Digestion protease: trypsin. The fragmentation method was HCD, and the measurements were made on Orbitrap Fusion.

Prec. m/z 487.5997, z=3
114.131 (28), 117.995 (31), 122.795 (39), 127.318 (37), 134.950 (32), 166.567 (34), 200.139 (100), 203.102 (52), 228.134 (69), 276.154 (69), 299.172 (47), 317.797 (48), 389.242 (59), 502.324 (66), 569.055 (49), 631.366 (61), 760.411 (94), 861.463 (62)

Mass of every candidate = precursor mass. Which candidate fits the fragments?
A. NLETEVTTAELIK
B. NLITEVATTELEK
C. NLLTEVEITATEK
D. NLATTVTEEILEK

Answer D: NLATTVTEEILEK. Matching the b and y ions to the spectrum gives 2 for A, 3 for B, 2 for C and 8 for D.

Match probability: 0.99
Peak assignments:
m/z 200.139: a2
m/z 203.102: int. TT
m/z 228.134: b2
m/z 276.154: y2
m/z 299.172: b3
m/z 389.242: y3
m/z 502.324: y4
m/z 631.366: y5
m/z 760.411: y6
m/z 861.463: y7